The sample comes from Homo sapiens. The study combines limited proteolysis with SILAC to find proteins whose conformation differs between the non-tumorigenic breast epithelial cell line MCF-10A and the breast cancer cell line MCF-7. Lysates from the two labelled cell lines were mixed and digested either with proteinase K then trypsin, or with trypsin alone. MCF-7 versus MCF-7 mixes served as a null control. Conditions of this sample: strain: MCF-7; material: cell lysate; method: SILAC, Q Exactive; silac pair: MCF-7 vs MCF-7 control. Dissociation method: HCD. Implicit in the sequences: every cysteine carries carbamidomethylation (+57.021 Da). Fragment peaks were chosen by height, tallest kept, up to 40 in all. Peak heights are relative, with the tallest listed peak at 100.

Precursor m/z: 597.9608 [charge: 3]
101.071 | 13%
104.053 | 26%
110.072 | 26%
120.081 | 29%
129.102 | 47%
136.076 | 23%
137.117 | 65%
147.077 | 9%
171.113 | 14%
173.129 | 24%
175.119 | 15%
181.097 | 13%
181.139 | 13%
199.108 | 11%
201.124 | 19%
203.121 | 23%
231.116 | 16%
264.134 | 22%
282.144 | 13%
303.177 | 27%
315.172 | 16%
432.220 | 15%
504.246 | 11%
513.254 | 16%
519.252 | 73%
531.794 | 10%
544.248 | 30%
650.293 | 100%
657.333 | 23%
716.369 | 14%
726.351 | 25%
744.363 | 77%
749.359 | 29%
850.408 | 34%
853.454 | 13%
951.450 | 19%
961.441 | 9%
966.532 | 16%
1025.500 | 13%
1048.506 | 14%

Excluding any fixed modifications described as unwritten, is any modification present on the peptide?
Nope.

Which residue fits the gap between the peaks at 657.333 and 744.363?
Taking the difference yields 87.030, in agreement with serine (S), residue mass 87.032.

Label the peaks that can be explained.
104.053	immonium M
171.113	int(PT-CO)
173.129	int(LS-CO)
175.119	y1
181.097	int(PT-H2O)
199.108	int(PT)
201.124	int(LS)
203.121	int(VM-CO)
231.116	int(VM)
303.177	y3
432.220	y4
513.254	b10-H2O^2
519.252	y5
544.248	b5
650.293	y6
657.333	b6
716.369	a7
726.351	b7-H2O
744.363	b7
749.359	y7
850.408	y8
951.450	y9
1025.500	b10-H2O
1048.506	y10

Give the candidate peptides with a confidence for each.
GTRNDLSPTTVMSEGAR
Est. probability: 0.99

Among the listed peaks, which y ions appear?
y1, y3, y4, y5, y6, y7, y8, y9 and y10.

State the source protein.
Flavin reductase (NADPH) (BLVRB, P30043), residues 76 to 92.

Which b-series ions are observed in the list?
b5, b6 and b7.

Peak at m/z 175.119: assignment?
m/z 175.119 is y1: the last residue (R), charge 1+.